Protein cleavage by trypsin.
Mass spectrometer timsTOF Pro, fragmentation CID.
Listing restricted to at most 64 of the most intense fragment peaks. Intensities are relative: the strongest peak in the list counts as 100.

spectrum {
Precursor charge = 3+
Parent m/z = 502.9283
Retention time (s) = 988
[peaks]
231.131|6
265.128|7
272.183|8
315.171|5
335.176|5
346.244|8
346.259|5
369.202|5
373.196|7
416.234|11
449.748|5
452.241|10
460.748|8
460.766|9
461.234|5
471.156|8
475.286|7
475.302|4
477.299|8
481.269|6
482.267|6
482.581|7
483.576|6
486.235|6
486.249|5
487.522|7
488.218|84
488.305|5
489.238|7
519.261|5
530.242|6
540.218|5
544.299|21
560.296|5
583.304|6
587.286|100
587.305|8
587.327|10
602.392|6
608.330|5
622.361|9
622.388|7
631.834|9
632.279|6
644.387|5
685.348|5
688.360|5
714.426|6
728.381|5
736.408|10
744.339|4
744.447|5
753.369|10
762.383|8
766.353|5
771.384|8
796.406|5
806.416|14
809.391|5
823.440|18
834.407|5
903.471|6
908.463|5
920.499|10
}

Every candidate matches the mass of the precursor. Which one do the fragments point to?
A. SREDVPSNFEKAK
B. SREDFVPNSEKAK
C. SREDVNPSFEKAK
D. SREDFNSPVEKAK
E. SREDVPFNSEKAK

Choose A, SREDVPSNFEKAK.

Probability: 0.90
Fragment assignments:
ion	m/z
y3	346.244
y8-NH3^2+	452.241
y8^2+	460.748
y4	475.286
b4	488.218
internal NFEK	519.261
b5	587.286
y5	622.361
y6	736.408
b7-H2O	753.369
b7	771.384
y7-NH3	806.416
y7	823.440
y8-NH3	903.471
y8	920.499